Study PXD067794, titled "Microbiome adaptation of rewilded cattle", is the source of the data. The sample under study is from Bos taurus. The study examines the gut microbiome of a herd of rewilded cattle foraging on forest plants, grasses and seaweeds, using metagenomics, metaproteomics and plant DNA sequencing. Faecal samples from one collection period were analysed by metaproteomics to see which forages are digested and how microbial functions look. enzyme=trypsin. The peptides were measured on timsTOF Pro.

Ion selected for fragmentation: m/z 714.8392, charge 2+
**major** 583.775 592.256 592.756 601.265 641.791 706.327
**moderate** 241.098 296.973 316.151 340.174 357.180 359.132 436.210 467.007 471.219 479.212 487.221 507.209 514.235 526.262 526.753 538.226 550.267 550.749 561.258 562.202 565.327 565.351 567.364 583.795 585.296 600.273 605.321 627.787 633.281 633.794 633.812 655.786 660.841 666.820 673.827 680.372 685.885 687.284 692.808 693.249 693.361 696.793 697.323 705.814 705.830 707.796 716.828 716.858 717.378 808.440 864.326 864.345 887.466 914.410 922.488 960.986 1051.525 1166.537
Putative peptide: YVDENQDRYVK, high, 99%
Elemental formula: C62H93N17O22
Precursor error: -3.0 ppm
From protein: Cytosolic non-specific dipeptidase (CNDP2, Q3ZC84)
Taxon: Bos taurus
Observed mass: 1427.664 Da
Residues the ladder does not order: Y1-V2, R8-Y9
Peaks accounted for: a4 479.212; b4 507.209; internal NQDR 514.235; y8++ 526.262; y4 565.351; y9++ 583.775; b9++ 592.256; b9++ 13C 592.756; b10-NH3++ 633.281; b10++ 641.791; y5 680.372; parent-H2O++ 705.830; parent-NH3++ 706.327; y6 808.440; b7 864.345; y7 922.488; y8 1051.525; y9 1166.537